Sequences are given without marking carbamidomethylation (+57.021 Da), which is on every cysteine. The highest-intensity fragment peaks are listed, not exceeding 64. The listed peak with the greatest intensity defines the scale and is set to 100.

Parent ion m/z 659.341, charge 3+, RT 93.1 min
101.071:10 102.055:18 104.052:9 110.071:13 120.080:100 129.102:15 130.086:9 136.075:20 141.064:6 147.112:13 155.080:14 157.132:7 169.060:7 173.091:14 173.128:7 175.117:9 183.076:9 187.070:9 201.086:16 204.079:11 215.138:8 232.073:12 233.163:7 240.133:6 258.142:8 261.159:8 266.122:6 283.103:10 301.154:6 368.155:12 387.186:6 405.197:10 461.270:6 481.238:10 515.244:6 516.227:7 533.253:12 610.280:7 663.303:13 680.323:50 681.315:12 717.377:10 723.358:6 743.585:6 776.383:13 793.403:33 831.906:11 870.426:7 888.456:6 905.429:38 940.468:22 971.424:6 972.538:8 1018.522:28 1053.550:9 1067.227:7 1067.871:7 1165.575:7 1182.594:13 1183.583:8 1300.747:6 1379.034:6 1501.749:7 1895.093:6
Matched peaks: {"y1": 147.112, "y3": 405.197, "y4": 533.253, "y5": 680.323, "y6": 793.403, "y7": 940.468, "y8": 1053.550, "y9": 1182.594, "y13++": 831.906, "y14++": 888.456, "b2": 201.086, "b6": 681.315, "b10": 1183.583, "y1-H2O": 129.102, "y1-NH3": 130.086, "y2-H2O": 258.142, "y3-H2O": 387.186, "y4-H2O": 515.244, "y4-NH3": 516.227, "b2-H2O": 183.076, "b6-H2O": 663.303, "b7-H2O": 776.383, "b8-H2O": 905.429, "b9-H2O": 1018.522, "b10-H2O": 1165.575, "a1": 102.055, "a2": 173.091, "IT internal": 215.138, "LF-CO internal": 233.163, "LF internal": 261.159, "TEH internal": 368.155, "ITEH internal": 481.238, "immonium Q": 101.071, "immonium H": 110.071, "immonium F": 120.080}
Sequence: EAITEHIELFLFQEEK
Estimated probability: 0.99
Matched intensity: 71%; Backbone bonds with an ion: 11 of 15; Measured neutral mass: 1975.001 Da

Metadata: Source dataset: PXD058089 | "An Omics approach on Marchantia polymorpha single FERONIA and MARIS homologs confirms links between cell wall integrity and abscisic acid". Material from Marchantia polymorpha was analysed. Experimental condition: run type: fraction series; material: thallus with rhizoids; pooled conditions: Tak-1, Tak-2, Mpfer-1, Mpmri-1; extract: strong cation exchange fractionation; fraction: SCX fraction 8. Proteins were cut into peptides with trypsin. Run on Q Exactive Plus, fragmented with HCD.